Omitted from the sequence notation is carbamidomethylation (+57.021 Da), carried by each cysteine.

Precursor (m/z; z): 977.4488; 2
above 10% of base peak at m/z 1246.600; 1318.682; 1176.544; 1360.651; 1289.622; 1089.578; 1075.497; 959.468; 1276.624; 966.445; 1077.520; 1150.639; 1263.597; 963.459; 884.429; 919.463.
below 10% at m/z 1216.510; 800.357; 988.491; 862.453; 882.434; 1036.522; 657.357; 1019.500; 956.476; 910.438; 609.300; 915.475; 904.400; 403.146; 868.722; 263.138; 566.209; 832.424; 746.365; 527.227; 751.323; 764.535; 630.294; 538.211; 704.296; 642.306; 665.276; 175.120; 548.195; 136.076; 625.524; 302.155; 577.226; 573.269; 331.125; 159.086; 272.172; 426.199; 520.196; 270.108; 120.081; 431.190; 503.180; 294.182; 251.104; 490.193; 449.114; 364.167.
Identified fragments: 294.182 is y2 +FK, 1075.497 is y9, 1176.544 is y10 +T, 1289.622 is y11 +I, 403.146 is b4, 566.209 is b5 +Y, 665.276 is b6 +V, 270.108 is b3-H2O, 548.195 is b5-H2O, 120.081 is imm F, 136.076 is imm Y
Proposed peptide: DTADYVITGNW[Dioxidation]SAYAFK
Assignment confidence: doubtful, 30%
Alternatives: none found

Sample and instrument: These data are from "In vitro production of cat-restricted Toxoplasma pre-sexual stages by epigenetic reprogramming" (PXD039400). Species in the dataset: Homo sapiens and Toxoplasma gondii RH. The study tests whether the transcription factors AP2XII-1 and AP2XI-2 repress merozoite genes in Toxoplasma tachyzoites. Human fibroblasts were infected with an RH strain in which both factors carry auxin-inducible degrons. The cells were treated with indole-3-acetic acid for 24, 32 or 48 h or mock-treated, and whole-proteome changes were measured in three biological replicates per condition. Protease: trypsin. The instrument in this experiment was Q Exactive HF.